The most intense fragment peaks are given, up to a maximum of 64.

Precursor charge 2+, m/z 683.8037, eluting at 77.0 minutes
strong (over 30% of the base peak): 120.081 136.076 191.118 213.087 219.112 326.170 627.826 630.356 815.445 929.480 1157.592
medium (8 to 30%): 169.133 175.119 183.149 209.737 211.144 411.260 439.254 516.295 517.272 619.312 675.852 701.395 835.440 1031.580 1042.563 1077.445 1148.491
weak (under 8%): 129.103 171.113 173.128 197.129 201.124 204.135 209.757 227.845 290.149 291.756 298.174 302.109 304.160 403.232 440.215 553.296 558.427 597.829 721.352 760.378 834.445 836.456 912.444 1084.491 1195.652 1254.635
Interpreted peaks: y6 at 760.378, y9 at 1077.445, y10 at 1148.491, b2 at 219.112, b3 at 290.149, y1-H2O at 129.103, y10-CH4SO at 1084.491, a2 at 191.118, immonium F at 120.081
First choice: FAASDDFAM(ox)TFK [strong, 90%]
Calculated mass: 1365.5911 Da
Precursor error: +1.3 ppm
Explained intensity: 16%
Bonds covered: 3 of 11
Protein: HIT family protein (BSQ49_07985, A0A3S6QQ05)
Location: 107-118
Measured neutral mass: 1365.593 Da
Order not fixed by the main ion series: F1-A2, S4-D6, F7-K12
Probably mixed in: LPDINNALNVER (2+, m/z 684.37): y1 at 175.119, b2 at 211.144, y2 at 304.160, b3 at 326.170, b4 at 439.254, y4 at 517.272, b5 at 553.296, y5 at 630.356, y6 at 701.395, y8 at 929.480, y9 at 1042.563, y10 at 1157.592, y11 at 1254.635

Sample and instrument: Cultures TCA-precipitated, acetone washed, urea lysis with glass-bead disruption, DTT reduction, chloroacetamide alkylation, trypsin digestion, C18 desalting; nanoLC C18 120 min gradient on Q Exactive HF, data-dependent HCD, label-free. The sample: organism: Liquorilactobacillus hordei; strain: TMW 1.1822; material: whole culture cells; treatment: none (single culture); time: 10 hour; medium: water kefir medium. Proteins were subjected to digestion with trypsin. Instrument = Q Exactive HF; fragmentation = HCD.